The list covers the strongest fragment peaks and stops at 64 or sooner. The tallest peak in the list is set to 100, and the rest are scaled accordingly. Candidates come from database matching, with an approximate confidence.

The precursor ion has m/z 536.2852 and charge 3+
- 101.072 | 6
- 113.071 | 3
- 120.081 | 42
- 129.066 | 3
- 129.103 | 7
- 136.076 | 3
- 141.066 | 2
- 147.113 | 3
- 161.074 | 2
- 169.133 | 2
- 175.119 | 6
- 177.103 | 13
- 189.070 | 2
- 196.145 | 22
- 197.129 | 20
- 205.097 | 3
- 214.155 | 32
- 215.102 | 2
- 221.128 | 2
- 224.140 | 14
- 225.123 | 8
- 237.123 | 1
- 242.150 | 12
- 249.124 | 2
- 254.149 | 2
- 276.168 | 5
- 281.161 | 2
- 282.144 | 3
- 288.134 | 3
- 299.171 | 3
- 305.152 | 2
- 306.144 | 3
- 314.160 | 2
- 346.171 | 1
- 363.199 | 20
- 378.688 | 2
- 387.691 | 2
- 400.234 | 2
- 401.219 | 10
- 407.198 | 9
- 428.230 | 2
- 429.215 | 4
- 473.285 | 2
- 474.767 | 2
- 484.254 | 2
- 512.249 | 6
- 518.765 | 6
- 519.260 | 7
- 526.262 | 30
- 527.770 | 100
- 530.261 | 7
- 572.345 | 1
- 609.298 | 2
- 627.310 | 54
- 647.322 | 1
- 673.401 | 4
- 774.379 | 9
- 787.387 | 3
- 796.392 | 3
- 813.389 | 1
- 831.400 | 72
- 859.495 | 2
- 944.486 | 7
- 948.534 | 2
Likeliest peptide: GMAAITNPTVNSFKR - toss-up, 60%
Precursor neutral mass: 1605.834 Da
Fragment annotation: {"120.08": "imm F", "161.07": "a_2", "175.12": "y_1", "189.07": "b_2", "474.77": "y_8++", "948.53": "y_8"}
Apparently also in the isolation window: QLGFTYSTR [z=2] - b_2 242.15, y_2 276.17, b_3 299.17, y_3 363.20, y_4 526.26, y_5 627.31, y_6 774.38, y_7 831.40, y_8 944.49

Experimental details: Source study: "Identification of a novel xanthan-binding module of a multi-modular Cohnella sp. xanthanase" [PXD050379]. The sample derives from Cohnella sp. A xanthan-degrading Cohnella sp. isolate from spoiled food thickener was grown on LB, glucose mineral medium or xanthan mineral medium. Culture supernatant secretomes (three biological replicates per medium) were compared by label-free proteomics to find xanthan-induced enzymes, leading to the xanthanase CspXan9 and its novel CBM66 xanthan-binding module. Recorded for this sample: strain: 56 VKM B-36720; genome: JAZDQE000000000; material: culture supernatant (secretome); extract: in-gel tryptic digest. Proteolytic enzyme: trypsin. MS2 spectra: HCD, acquired on Q Exactive HF.